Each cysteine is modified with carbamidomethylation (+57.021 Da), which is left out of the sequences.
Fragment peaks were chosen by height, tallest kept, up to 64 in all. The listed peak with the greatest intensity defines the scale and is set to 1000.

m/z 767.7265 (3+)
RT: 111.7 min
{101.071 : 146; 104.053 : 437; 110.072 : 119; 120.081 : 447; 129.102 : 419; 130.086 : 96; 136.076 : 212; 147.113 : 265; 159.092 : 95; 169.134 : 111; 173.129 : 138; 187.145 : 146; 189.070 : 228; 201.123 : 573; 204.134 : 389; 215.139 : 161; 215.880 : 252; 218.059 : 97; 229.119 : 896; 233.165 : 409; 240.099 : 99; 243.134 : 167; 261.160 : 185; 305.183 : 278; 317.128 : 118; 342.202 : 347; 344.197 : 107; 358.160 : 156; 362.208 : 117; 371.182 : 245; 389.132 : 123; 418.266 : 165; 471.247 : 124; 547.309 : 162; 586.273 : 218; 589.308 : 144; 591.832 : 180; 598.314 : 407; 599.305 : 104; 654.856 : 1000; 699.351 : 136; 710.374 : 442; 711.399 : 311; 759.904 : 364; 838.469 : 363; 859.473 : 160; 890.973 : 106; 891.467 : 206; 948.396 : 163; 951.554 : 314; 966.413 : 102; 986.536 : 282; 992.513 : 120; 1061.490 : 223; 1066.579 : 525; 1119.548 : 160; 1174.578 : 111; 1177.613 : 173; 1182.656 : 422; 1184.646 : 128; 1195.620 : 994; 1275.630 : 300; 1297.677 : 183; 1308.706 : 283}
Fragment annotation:
ion	m/z
y1	147.11
y8	986.54
y10	1182.66
y10++	591.83
y11	1297.68
y15++	890.97
b2	189.07
y1-H2O	129.10
y1-NH3	130.09
b4-H2O	389.13
imm(Q)	101.07
imm(M)	104.05
imm(F)	120.08
imm(Y)	136.08
y15++ 13C	891.47
Peptide call: MGMSIIEQLDPVSFSNYLKK picked at isotope +1 [likely, 75%] or MGMSIIEQ(+0.98)LDPVSFSNYLKK [long shot, 15%]
Protein match: Protein MEMO1 (Memo1, Q91VH6)
Protein positions: 219-238
Taxon: Mus musculus

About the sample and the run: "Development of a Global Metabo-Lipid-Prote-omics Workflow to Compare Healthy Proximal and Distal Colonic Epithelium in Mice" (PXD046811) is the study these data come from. Source organism: Mus musculus. Recorded for this sample: genotype: wild type; health: healthy. Digestion of the proteins employed trypsin. The measurements used Q Exactive HF-X as the mass spectrometer and HCD for fragmentation.